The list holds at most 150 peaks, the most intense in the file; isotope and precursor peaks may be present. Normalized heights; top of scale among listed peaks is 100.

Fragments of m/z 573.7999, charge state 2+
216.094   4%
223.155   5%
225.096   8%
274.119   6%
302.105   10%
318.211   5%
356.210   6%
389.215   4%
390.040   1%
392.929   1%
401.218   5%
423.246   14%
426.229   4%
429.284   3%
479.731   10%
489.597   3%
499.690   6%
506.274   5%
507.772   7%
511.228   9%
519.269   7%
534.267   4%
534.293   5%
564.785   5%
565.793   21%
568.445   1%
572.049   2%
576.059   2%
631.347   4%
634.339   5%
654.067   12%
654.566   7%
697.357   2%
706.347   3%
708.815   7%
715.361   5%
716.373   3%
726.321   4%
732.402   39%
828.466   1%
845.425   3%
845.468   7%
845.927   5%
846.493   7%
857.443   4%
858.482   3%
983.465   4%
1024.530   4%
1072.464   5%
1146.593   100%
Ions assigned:
m/z 274.119: a2
m/z 389.215: y3
m/z 401.218: internal-WLT
m/z 423.246: y7++
m/z 507.772: y8-NH3++
m/z 564.785: precursor-H2O++
m/z 631.347: y5
m/z 715.361: y6-NH3
m/z 732.402: y6
m/z 828.466: y7-NH3
m/z 845.468: y7
m/z 857.443: b7
m/z 1146.593: precursor
Peptide call: DWLTNKVDR - 99%
Mods: none | Calculated monoisotopic mass: 1145.5829 Da | Mass error: +2.0 ppm | Matched intensity: 51% | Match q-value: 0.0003 | Protein: Phosphoribosylformylglycinamidine synthase (purL, A0A1J7BM76) | Location: 596-604

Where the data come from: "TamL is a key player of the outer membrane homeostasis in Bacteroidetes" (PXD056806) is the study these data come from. The sample derives from Flavobacterium johnsoniae. Experimental condition: medium: CYE medium. Digest: trypsin. Which instrument? timsTOF Pro.